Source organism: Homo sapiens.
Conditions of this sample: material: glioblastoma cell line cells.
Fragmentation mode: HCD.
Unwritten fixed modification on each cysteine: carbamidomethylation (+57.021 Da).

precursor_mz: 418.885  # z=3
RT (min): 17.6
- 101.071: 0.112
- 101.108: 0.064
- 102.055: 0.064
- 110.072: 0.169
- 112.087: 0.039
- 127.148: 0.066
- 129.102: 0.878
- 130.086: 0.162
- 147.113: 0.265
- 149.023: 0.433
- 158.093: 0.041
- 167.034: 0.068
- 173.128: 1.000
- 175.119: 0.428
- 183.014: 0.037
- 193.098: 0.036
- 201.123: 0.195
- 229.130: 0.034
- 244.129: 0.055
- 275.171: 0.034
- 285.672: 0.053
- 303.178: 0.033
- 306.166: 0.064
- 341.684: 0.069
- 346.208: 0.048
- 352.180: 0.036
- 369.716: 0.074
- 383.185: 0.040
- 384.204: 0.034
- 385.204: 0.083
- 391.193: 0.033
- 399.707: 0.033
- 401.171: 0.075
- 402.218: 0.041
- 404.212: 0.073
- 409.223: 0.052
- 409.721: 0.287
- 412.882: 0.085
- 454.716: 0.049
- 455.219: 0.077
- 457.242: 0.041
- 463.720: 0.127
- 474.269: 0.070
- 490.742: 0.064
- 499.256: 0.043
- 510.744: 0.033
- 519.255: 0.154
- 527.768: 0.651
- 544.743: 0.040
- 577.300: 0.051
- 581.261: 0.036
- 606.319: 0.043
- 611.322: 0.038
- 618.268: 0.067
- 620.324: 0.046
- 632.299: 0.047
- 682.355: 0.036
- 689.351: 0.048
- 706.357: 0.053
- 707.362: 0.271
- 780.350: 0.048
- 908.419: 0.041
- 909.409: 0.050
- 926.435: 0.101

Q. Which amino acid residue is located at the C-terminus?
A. It is lysine (K).

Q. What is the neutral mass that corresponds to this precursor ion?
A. That works out to 1253.633 Da: (m/z − 1.00728) × 3.

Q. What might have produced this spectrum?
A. TVKDEAHQAQK
Estimated confidence: 0.99

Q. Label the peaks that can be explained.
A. imm. Q = 101.07; imm. K = 101.11; imm. E = 102.06; imm. H = 110.07; y1-18 = 129.10; y1-17 = 130.09; y1 = 147.11; a2 = 173.13; b2 = 201.12; internal KD = 244.13; y2 = 275.17; y5^2+ = 306.17; y6^2+ = 341.68; y3 = 346.21; y9^3+ = 352.18; y10^3+ = 385.20; b7^2+ = 391.19; parent-18^3+ = 412.88; y8-18^2+ = 454.72; b8^2+ = 455.22; y4-17 = 457.24; y8^2+ = 463.72; y4 = 474.27; b9^2+ = 490.74; y9-17^2+ = 519.26; y9^2+ = 527.77; y10^2+ = 577.30; y5 = 611.32; y6 = 682.36; y8-18 = 908.42; y8-17 = 909.41; y8 = 926.44